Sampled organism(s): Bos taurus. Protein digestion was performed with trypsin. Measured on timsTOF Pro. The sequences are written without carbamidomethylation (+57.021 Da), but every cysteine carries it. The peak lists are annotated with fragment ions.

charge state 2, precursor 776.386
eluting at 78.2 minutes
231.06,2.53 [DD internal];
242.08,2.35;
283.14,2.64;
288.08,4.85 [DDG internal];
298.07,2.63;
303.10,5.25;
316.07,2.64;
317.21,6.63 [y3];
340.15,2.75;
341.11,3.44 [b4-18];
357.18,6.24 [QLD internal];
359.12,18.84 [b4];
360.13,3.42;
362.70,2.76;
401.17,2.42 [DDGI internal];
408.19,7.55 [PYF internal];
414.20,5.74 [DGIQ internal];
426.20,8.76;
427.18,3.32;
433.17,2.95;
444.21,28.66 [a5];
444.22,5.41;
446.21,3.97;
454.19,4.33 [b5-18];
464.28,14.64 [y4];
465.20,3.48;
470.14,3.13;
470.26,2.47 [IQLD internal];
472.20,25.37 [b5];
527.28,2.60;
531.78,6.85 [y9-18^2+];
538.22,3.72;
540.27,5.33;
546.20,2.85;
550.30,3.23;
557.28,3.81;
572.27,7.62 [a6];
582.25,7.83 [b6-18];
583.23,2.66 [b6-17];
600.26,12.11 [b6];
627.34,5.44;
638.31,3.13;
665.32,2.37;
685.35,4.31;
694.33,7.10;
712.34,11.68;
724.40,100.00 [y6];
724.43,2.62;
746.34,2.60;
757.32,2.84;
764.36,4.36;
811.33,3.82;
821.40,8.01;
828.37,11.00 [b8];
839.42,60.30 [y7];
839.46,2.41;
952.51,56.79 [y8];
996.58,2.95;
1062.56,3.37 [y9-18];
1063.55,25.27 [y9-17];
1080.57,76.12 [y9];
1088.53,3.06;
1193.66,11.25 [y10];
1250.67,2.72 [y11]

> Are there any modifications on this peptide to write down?
None to report.

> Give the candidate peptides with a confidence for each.
ADDGIQLDPYFGLK
Confidence: 0.99
Not ruled out: none close

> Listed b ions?
b4, b5, b6 and b8.

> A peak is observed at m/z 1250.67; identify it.
That's y11 at m/z 1250.67, in other words the last 11 residues (GIQLDPYFGLK), charge 1+.

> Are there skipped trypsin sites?
Missed cleavages: none.

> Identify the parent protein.
hyaluronoglucosaminidase (CEMIP, A0A3Q1NM28), residues 198 to 211.